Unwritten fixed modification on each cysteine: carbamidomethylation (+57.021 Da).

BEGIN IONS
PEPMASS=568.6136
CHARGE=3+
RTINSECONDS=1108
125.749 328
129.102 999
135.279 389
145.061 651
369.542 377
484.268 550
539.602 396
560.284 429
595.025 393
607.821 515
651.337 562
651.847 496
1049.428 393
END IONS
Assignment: SGSGNSGKGGNQLRCPK, probability 60%
Observed mass: 1702.819 Da
Matched peaks: 129.102 [y1-H2O] | 145.061 [b2] | 651.337 [y12²⁺] | 607.821 [y11²⁺] | 539.602 [y16³⁺]

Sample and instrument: The study covers Homo sapiens and Mus musculus. Proteins were subjected to digestion with trypsin. Recorded on Q Exactive.